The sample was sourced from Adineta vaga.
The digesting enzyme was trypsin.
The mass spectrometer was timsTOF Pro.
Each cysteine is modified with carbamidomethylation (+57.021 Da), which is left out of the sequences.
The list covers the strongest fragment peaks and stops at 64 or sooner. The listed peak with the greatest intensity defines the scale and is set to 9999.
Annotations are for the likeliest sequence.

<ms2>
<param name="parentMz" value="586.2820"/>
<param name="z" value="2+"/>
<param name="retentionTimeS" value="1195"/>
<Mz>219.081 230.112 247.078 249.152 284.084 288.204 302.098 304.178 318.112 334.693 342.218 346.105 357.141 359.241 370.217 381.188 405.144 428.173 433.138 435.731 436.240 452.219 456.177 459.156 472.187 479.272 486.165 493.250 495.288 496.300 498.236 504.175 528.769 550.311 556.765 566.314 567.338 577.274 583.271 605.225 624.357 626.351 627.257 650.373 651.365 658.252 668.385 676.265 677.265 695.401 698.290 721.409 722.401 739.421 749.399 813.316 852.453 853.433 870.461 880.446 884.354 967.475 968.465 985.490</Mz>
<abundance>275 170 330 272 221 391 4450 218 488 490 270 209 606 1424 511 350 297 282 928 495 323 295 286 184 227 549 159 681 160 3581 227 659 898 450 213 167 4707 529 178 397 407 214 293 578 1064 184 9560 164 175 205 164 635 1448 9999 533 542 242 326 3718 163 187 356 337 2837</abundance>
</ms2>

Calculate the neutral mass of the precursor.
Multiplying (m/z − 1.00728) by 2 gives a neutral mass of 1170.549 Da.

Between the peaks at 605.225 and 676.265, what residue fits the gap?
The residue mass of alanine (A) is 71.037, which matches the gap of 71.040.

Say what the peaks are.
288.20: y2 +LR, 359.24: y3 +A, 496.30: y4 +H, 567.34: y5 +A, 668.39: y6 +T, 334.69: y6^2+, 739.42: y7 +A, 370.22: y7^2+, 870.46: y8 +M, 435.73: y8^2+, 985.49: y9 +D, 493.25: y9^2+, 528.77: y10^2+ +A, 302.10: b3 +DAD, 433.14: b4 +M, 504.18: b5 +A, 605.23: b6 +T, 676.27: b7 +A, 813.32: b8 +H, 884.35: b9 +A, 342.22: y3-NH3, 479.27: y4-NH3, 550.31: y5-NH3, 650.37: y6-H2O, 651.37: y6-NH3, 721.41: y7-H2O, 722.40: y7-NH3, 852.45: y8-H2O, 853.43: y8-NH3, 967.48: y9-H2O, 968.47: y9-NH3, 284.08: b3-H2O, 486.17: b5-H2O, 658.25: b7-H2O, 405.14: a4, 577.27: parent-H2O^2+, 318.11: internal ADM, 381.19: internal ATAH

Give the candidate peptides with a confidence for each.
DADMATAHALR (confidence 99%)

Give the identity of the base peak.
What appears at m/z 739.421 is y7, namely the last 7 residues (ATAHALR), charge 1+.

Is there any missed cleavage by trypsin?
Count: 0.